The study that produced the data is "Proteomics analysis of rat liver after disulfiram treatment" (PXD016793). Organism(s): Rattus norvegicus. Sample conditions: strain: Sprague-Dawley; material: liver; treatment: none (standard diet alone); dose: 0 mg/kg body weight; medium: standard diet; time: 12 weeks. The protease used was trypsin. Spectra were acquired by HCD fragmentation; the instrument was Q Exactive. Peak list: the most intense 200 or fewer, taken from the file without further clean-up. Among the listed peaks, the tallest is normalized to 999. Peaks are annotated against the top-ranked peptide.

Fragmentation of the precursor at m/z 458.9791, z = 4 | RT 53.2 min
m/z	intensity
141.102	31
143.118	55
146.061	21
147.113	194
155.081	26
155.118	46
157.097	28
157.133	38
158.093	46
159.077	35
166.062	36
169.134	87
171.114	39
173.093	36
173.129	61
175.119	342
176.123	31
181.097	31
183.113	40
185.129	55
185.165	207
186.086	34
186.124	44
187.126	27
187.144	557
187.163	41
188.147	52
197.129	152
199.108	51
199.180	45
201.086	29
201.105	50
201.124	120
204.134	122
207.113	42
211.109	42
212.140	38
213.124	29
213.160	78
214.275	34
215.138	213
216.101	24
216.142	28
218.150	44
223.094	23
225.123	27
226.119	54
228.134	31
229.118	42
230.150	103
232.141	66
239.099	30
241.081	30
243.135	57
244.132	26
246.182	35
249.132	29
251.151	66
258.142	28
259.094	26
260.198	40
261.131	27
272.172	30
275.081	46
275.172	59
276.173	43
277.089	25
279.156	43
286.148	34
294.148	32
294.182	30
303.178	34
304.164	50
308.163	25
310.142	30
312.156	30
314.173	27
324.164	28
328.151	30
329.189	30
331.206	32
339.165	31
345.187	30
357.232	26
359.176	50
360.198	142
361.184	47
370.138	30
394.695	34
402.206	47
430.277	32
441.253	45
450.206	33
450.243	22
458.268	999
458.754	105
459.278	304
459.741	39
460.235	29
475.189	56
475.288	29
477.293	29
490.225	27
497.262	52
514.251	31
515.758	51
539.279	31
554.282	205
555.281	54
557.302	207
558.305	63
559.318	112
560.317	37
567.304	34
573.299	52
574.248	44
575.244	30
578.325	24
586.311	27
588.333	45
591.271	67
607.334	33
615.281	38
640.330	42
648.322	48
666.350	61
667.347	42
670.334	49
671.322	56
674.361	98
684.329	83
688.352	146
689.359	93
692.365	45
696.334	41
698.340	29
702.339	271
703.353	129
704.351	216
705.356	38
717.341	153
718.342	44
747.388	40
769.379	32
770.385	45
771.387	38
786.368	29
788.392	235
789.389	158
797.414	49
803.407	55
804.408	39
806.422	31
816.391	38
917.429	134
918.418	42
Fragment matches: {"175.12": "y1 +R", "303.18": "y2 +Q", "360.20": "y3 +G", "497.26": "y4 +H", "249.13": "y4(2+)", "554.28": "y5 +G", "717.34": "y6 +Y", "359.18": "y6(2+)", "788.39": "y7 +A", "394.70": "y7(2+)", "917.43": "y8 +E", "515.76": "y9(2+) +I", "230.15": "b2 +TK", "557.30": "b5 +PTE", "279.16": "b5(2+)", "803.41": "b7 +M[+15.9949]V", "402.21": "b7(2+)", "640.33": "b11(2+)", "158.09": "y1-17", "286.15": "y2-17", "450.21": "y8-18(2+)", "212.14": "b2-18", "213.12": "b2-17", "539.28": "b5-18", "786.37": "b7-17", "310.14": "internal PTE-18", "314.17": "internal IEA", "328.15": "internal PTE", "475.19": "internal PTEM[+15.9949]", "176.12": "y1+i", "555.28": "y5+i", "558.31": "b5+i", "718.34": "y6+i", "789.39": "y7+i", "804.41": "b7+i"}
Ranking:
1. TKPTEM[+15.9949]VIEAYGHGQR 99%
PTMs: oxidation on M6; Monoisotopic mass: 1831.8887 Da; Precursor error: -0.8 ppm; Intensity explained: 25%; Cleavages seen: 11 of 15; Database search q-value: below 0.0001; Observed mass: 1831.887 Da; Order taken from the database: T1-K2, P3-E5, M6-V7